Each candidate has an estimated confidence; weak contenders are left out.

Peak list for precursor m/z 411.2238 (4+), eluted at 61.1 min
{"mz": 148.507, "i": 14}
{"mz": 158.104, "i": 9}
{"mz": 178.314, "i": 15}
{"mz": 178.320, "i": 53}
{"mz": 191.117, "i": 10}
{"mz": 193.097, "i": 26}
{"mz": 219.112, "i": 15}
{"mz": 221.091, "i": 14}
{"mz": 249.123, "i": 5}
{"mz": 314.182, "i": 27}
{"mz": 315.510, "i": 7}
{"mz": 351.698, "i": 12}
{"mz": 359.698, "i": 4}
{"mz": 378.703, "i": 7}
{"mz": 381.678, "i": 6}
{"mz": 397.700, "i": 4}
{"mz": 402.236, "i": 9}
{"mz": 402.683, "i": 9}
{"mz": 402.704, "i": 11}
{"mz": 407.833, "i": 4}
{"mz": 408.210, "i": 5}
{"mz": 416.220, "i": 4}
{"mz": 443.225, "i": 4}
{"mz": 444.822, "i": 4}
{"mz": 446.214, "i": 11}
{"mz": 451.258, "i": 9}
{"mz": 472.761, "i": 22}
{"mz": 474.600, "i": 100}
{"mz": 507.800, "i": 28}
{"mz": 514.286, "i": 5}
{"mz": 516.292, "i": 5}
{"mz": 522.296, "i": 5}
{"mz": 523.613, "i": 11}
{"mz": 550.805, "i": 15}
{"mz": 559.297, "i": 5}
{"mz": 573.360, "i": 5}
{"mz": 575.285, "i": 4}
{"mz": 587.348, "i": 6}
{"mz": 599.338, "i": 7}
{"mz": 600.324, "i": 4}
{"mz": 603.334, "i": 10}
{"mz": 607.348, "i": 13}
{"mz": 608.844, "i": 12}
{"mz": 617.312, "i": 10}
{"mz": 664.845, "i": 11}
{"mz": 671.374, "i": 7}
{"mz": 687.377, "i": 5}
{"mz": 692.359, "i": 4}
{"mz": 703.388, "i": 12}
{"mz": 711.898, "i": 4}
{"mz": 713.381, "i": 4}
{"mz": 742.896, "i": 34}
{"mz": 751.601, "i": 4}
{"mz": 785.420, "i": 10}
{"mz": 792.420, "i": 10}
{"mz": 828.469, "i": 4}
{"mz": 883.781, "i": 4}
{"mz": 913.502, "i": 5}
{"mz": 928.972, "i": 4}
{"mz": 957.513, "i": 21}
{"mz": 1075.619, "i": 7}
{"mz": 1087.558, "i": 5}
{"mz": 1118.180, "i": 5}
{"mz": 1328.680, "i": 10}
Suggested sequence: GYAHIGVIEEIERR - weak, 50%; or GYAHIGVIEELERR - weak, 50%
Measured neutral mass: 1640.866 Da
Fragment matches under the best match: {"y12+++": 474.600, "c13++": 742.896, "a2+": 193.097, "y7++": 472.761, "c9+": 957.513, "y9++": 550.805, "b2+": 221.091, "y10++": 607.348, "z12++": 703.388, "y5++": 351.698, "c4+": 446.214, "z13+++": 523.613, "c12++": 664.845, "c12+": 1328.680, "z2++": 158.104, "z10++": 599.338, "y7+++": 315.510, "c5+": 559.297, "z8++": 514.286, "y8++": 522.296, "z6++": 408.210, "z5+H+": 687.377, "y6++": 416.220, "c11++": 600.324, "c8+": 828.469}

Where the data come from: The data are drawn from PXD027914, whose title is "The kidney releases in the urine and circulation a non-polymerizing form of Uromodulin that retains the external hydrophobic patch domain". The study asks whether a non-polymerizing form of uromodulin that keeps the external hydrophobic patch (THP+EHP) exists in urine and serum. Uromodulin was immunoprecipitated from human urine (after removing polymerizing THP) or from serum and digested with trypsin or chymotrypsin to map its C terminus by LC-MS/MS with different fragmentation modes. Recorded for this sample: organism: Homo sapiens; method: Orbitrap Fusion Lumos, trypsin digest, EThcD. Proteins were subjected to digestion with trypsin. Peptides were fragmented with EThcD.